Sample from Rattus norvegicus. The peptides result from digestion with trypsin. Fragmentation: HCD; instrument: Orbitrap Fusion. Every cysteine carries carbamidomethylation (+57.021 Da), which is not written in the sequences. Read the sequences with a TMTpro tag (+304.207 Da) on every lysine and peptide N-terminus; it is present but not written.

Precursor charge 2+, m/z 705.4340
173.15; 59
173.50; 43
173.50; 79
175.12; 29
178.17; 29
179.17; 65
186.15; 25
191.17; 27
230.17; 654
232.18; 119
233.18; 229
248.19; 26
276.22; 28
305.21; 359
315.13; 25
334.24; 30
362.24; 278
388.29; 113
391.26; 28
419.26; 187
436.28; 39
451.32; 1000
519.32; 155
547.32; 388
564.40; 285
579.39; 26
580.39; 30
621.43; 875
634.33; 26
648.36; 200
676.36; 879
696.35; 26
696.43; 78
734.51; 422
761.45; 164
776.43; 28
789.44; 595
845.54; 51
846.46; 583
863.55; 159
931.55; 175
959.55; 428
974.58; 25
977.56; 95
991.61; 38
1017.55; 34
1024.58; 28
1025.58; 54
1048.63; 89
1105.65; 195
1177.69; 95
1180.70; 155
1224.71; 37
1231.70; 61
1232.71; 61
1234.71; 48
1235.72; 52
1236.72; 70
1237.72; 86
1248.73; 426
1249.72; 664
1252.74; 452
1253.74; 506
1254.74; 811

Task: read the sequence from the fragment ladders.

Precursor m/z = 705.4340, charge = 2+, neutral mass = 1408.853 Da.

The y series goes from the C-terminus, and its starting value is water plus a proton (19.018):
y1 451.32: +432.30 = K(+304.21)
y2 564.40: +113.08 = L/I
y3 621.43: +57.03 = G
y4 734.51: +113.08 = L/I
y5 863.55: +129.04 = E
y6 991.61: +128.06 = Q
y7 1048.63: +57.02 = G
Whole peptide (MH+) minus the last y ion: 361.23 = G with the terminal +304.21

b ions, from the N-terminus, starting at a proton (1.007):
b1 362.24: +361.23 = G with the terminal +304.21
b2 419.26: +57.02 = G
b3 547.32: +128.06 = Q
b4 676.36: +129.04 = E
b5 789.44: +113.08 = L/I
b6 846.46: +57.02 = G
b7 959.55: +113.09 = L/I
Between the last b ion and the whole peptide (MH+ - H2O): 432.30 = K(+304.21)

Matched to GGQELGLK, 1408.854 Da calc. Telling L from I takes more than these masses.

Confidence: 99%
Interpreted peaks: 305.21: whole tag; 315.13: GQE internal; 334.24: a1; 362.24: b1; 391.26: a2; 419.26: b2; 451.32: y1; 519.32: a3; 547.32: b3; 564.40: y2; 621.43: y3; 648.36: a4; 676.36: b4; 696.43: parent-18^2; 734.51: y4; 761.45: a5; 789.44: b5; 845.54: y5-18; 846.46: b6; 863.55: y5; 931.55: a7; 959.55: b7; 974.58: y6-17; 991.61: y6; 1048.63: y7